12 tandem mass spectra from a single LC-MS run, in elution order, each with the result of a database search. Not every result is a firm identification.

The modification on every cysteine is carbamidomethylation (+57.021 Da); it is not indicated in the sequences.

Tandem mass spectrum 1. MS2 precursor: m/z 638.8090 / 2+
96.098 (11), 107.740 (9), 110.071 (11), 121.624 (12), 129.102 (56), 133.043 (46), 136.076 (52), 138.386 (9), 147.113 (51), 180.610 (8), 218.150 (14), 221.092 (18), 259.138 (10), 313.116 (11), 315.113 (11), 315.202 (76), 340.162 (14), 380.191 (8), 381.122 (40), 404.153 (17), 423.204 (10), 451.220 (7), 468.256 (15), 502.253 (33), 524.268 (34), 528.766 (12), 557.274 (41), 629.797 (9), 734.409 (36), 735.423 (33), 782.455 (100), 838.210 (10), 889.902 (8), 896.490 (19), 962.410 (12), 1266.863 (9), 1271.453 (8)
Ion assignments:
129.10 y1-H2O
133.04 imm. C(cam)
136.08 imm. Y
147.11 y1
218.15 y2
221.09 b2
315.20 y3
340.16 internal PNQ
381.12 b3
468.26 internal PNQK
528.77 y9^2
557.27 y10^2
629.80 precursor-H2O^2
782.46 y7
896.49 y8
962.41 b8
Matches: {"YGCNPNQKPAK": 0.98}
Modified residues: only the fixed ones; Precursor neutral mass: 1275.603 Da

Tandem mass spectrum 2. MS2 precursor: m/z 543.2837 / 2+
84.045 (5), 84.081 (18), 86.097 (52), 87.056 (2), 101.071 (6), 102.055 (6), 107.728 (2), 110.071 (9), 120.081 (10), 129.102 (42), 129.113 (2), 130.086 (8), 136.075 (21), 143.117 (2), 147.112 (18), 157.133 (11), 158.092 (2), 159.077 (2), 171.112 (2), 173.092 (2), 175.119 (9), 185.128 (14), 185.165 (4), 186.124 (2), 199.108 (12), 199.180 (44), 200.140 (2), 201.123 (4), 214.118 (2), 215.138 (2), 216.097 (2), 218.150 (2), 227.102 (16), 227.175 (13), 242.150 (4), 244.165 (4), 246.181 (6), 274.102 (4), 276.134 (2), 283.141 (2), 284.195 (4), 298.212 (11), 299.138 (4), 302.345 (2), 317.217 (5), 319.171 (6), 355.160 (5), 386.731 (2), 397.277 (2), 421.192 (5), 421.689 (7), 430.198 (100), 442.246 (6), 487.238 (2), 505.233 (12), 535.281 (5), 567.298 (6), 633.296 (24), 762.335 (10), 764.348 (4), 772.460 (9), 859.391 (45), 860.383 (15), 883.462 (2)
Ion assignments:
84.05 imm. E-H2O
86.10 imm. L/I
101.07 imm. Q
102.06 imm. E
129.11 imm. R
158.09 y1-NH3
175.12 y1
199.11 internal PE-CO
199.18 a2
227.10 internal PE
227.18 b2
274.10 internal EGS
319.17 y3
355.16 internal PEQ
421.19 y8-H2O^2
421.69 y8-NH3^2
430.20 y8^2
505.23 y5
633.30 y6
762.34 y7
859.39 y8
Matches: {"LIPEQGEGSR": 0.90}
Modified residues: none; Precursor neutral mass: 1084.553 Da

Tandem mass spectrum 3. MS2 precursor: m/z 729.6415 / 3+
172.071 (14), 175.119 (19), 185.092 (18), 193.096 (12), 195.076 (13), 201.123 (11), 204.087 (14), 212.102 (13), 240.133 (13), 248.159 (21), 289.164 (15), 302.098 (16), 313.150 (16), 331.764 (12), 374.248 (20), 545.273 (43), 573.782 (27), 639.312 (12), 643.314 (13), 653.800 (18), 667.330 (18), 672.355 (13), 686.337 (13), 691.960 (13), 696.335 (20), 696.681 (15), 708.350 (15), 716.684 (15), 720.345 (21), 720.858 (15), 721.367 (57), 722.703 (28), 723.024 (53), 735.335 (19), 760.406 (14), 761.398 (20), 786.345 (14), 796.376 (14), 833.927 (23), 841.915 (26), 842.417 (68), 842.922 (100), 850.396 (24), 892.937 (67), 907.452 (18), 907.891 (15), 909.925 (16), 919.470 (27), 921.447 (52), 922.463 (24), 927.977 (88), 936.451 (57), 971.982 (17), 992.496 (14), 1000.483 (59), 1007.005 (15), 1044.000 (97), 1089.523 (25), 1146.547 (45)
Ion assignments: -
Matches: none found
Precursor neutral mass: 2185.903 Da

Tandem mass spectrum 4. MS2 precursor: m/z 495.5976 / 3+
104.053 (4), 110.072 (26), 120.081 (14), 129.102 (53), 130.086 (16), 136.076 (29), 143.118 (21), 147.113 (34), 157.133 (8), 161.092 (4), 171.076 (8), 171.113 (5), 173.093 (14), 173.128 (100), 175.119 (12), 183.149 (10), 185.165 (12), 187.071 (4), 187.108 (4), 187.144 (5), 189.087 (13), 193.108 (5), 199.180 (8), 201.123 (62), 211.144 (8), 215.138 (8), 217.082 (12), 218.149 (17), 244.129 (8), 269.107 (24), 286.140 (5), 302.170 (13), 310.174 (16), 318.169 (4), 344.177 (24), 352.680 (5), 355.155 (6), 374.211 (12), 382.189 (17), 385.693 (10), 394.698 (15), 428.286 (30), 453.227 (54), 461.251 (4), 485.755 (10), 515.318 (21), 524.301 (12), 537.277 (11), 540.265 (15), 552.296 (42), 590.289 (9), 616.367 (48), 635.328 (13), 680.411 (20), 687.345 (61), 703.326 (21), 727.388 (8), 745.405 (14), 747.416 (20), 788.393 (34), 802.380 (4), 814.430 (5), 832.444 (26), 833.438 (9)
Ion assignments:
104.05 imm. M
110.07 imm. H
129.10 y1-H2O
130.09 y1-NH3
143.12 internal AV-CO
147.11 y1
161.09 internal TS-CO
171.08 internal TS-H2O
171.11 internal AV
183.15 internal PL-CO
189.09 internal TS
201.12 y2-NH3
211.14 internal PL
217.08 internal SE
218.15 y2
269.11 b2
286.14 internal TSP
318.17 b6-H2O^2
382.19 b3
428.29 y4
453.23 b4
515.32 y5
524.30 a5
552.30 b5
616.37 y6
635.33 b6-H2O
745.41 y7
814.43 y8-H2O
832.44 y8
Matches: {"HMLAVTSETSPLAK": 0.50, "HMIAVTSETSPLAK": 0.50}
These differ only by I and L, which have the same mass.
Precursor neutral mass: 1483.771 Da

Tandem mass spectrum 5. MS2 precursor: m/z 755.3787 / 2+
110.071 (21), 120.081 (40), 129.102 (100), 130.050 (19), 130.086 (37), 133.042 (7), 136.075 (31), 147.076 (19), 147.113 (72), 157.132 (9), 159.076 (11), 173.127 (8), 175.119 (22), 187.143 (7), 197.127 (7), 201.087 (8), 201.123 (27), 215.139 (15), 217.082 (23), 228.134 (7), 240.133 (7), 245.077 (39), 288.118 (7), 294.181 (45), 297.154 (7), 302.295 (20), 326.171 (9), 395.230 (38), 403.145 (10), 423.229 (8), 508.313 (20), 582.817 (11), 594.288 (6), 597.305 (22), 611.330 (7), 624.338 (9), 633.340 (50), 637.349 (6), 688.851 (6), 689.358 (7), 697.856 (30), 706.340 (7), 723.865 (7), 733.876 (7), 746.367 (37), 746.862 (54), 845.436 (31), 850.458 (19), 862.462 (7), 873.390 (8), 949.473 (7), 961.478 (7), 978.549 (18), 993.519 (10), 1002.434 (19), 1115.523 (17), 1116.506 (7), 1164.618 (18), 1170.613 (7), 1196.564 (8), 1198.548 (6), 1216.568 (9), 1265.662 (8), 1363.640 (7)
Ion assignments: -
Matches: unknown
Precursor neutral mass: 1508.743 Da

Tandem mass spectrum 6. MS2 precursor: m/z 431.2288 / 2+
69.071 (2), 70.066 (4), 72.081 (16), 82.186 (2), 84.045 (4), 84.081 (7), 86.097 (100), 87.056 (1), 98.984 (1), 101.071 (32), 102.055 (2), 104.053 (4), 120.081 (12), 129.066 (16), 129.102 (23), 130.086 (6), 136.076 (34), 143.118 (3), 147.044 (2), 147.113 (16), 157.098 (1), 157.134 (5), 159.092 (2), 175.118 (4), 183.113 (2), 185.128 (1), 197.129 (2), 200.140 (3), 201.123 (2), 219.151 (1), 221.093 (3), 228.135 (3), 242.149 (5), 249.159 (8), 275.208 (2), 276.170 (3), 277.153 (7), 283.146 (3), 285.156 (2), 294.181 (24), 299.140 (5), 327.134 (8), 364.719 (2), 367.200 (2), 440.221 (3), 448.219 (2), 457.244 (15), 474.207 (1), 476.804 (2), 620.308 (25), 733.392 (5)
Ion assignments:
84.08 imm. K-NH3
86.10 imm. L/I
101.07 a2
120.08 imm. F
129.07 b2
129.10 y1-H2O
130.09 y1-NH3
136.08 imm. Y
147.11 y1
157.13 internal AI-CO
185.13 internal AI
242.15 b3
276.17 y2-H2O
277.15 y2-NH3
294.18 y2
299.14 internal YY-CO
327.13 internal YY
367.20 y5^2
440.22 y3-NH3
457.24 y3
620.31 y4
733.39 y5
Matches: {"GAIYYFK": 0.80, "something else": 0.20}
Precursor neutral mass: 860.443 Da

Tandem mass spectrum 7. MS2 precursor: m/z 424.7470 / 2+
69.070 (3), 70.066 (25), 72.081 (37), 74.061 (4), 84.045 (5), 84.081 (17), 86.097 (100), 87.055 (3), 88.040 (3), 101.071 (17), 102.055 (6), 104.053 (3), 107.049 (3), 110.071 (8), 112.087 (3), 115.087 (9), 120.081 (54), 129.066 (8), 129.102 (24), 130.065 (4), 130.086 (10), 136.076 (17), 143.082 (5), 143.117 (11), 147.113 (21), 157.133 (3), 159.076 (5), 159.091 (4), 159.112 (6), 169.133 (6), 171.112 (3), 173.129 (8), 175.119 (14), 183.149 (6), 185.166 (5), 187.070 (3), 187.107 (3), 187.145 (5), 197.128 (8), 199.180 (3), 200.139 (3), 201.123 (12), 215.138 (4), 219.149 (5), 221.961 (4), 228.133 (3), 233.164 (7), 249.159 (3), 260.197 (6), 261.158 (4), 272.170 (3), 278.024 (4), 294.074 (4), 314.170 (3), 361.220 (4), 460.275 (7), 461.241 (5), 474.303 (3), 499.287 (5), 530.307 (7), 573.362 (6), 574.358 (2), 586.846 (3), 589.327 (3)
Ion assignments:
84.05 imm. E-H2O
84.08 imm. K-NH3
86.10 imm. L/I
101.07 a2
102.06 imm. E
120.08 imm. F
129.07 b2
129.10 y1-H2O
130.09 y1-NH3
147.11 y1
260.20 y2
314.17 internal LEA
460.28 y4
461.24 internal AFLE
573.36 y5
Matches: {"GAFLEAIK": 0.70, "something else": 0.30}
Precursor neutral mass: 847.479 Da
Likely also present: KAEGIIADLSVR/3 at m/z 424.58, with y1 175.12, b2 200.14, y3 361.22, y4 474.30, b5 499.29, y5 589.33

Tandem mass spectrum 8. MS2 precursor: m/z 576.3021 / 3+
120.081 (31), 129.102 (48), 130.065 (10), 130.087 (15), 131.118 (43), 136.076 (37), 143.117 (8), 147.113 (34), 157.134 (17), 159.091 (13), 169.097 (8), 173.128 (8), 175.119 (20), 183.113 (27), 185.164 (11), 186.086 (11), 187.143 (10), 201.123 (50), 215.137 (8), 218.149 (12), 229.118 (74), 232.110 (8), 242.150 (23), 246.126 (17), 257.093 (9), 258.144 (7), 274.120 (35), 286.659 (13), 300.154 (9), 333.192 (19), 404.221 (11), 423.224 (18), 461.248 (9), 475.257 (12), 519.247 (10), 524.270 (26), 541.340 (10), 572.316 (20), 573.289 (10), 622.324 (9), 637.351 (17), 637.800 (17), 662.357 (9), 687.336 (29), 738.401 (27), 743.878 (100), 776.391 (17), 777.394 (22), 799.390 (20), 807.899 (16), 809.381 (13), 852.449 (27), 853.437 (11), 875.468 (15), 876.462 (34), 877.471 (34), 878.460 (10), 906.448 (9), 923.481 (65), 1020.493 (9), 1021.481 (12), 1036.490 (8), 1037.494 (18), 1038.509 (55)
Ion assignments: -
Matches: none found
Precursor neutral mass: 1725.884 Da

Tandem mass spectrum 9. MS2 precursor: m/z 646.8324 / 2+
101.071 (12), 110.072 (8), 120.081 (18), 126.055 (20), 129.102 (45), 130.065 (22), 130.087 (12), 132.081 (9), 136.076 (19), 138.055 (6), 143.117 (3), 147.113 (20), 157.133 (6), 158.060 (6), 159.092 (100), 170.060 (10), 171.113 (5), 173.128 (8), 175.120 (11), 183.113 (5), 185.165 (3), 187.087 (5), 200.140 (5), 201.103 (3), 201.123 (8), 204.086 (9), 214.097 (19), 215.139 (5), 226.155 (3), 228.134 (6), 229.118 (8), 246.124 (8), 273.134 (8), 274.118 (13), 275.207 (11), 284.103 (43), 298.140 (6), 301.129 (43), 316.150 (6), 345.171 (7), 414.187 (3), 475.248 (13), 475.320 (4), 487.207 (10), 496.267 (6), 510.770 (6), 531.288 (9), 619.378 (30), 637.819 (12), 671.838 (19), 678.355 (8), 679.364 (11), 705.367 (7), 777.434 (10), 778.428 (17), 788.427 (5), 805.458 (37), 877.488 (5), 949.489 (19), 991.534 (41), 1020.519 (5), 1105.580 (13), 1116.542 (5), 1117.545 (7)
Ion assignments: -
Matches: unidentified
Precursor neutral mass: 1291.650 Da
Several fragments fit a peptide of similar m/z: WNWWGSTVKK/2 at m/z 646.33, with y1 147.11, y2 275.21, b2 301.13, b3 487.21, y6 619.38, y7 805.46, y8 991.53, y9 1105.58

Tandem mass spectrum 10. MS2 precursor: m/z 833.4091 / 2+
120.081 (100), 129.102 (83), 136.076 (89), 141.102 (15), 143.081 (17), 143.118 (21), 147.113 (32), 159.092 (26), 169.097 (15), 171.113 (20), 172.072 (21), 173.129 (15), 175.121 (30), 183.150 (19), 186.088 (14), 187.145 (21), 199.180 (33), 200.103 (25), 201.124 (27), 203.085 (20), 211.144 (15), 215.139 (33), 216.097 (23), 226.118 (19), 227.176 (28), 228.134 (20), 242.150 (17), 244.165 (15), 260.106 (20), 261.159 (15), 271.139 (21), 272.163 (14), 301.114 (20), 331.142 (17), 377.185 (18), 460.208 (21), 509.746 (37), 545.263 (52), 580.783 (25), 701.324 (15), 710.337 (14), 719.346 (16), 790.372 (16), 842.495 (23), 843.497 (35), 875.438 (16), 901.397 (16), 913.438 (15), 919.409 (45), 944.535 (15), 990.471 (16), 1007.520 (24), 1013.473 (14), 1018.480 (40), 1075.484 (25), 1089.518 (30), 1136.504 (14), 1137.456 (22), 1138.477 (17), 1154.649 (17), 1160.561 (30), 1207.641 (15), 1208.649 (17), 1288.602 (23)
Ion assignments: -
Matches: none found
Precursor neutral mass: 1664.804 Da

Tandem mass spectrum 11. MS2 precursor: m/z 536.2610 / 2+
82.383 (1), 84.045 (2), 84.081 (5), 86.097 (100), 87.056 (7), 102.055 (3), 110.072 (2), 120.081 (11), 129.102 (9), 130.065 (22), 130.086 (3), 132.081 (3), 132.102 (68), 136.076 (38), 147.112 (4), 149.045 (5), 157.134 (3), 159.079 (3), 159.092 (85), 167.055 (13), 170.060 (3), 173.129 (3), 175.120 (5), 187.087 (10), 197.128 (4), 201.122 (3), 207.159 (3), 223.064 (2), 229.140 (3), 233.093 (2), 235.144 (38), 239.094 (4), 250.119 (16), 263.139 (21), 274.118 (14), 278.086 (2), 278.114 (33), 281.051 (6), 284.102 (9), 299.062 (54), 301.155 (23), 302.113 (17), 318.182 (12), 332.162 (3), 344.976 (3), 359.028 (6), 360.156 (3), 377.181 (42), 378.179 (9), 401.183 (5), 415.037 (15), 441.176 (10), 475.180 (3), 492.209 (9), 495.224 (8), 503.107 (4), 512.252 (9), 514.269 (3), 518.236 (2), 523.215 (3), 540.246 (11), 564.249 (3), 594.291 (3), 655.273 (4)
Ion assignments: -
Matches: unidentified
Precursor neutral mass: 1070.507 Da

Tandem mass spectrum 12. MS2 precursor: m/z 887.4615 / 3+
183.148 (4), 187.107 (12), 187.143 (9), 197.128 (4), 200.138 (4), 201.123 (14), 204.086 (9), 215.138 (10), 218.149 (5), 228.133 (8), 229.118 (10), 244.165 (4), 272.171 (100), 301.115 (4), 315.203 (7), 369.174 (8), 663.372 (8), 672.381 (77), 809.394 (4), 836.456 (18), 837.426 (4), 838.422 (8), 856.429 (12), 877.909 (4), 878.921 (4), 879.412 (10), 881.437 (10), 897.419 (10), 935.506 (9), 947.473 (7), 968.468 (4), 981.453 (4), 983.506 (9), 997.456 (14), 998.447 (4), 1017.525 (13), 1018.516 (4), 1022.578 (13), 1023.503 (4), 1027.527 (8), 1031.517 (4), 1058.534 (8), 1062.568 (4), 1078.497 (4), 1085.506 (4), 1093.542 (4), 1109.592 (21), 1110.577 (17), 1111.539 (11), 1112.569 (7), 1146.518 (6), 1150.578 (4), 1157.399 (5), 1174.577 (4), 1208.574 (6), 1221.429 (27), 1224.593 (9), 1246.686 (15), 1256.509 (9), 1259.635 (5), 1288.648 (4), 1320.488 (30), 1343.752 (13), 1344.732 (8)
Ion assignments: -
Matches: no confident match
Precursor neutral mass: 2659.363 Da

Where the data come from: The protease used was trypsin.